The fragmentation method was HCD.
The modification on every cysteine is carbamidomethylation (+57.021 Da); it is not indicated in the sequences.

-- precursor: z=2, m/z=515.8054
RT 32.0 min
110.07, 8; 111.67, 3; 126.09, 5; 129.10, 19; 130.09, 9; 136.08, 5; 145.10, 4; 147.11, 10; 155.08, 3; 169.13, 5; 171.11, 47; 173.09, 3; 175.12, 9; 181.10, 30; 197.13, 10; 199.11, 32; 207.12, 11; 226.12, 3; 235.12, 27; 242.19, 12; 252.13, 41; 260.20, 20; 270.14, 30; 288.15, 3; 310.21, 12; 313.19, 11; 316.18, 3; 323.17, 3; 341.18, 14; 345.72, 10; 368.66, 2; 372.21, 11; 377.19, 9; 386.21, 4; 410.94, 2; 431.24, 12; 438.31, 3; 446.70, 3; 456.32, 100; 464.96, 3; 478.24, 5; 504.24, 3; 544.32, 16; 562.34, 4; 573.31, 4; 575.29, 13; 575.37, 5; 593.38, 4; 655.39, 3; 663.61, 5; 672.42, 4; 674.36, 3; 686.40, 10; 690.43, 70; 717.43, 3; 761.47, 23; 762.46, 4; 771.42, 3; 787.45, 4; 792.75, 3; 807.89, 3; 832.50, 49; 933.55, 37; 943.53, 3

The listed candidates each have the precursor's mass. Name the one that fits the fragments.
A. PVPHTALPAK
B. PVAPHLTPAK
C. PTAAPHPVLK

Candidate C: PTAAPHPVLK. In terms of matched b and y ions, the counts are 4 for A, 3 for B and 16 for C.

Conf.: 99%
Annotated peaks: {"110.07": "H immonium", "129.10": "y1-18", "130.09": "y1-17", "145.10": "internal TA-28", "147.11": "y1", "155.08": "internal TA-18", "169.13": "internal PV-28", "171.11": "a2", "173.09": "internal TA", "181.10": "b2-18", "197.13": "internal PV", "199.11": "b2", "207.12": "internal PH-28", "235.12": "internal PH", "242.19": "y2-18", "252.13": "b3-18", "260.20": "y2", "270.14": "b3", "288.15": "b6^2", "310.21": "internal PVL", "313.19": "a4", "323.17": "b4-18", "341.18": "b4", "345.72": "y6^2", "377.19": "internal AAPH", "386.21": "b8^2", "431.24": "internal PHPV", "438.31": "y4-18", "456.32": "y4", "544.32": "internal PHPVL", "575.29": "b6", "593.38": "y5", "690.43": "y6", "761.47": "y7", "771.42": "b8", "832.50": "y8", "933.55": "y9"}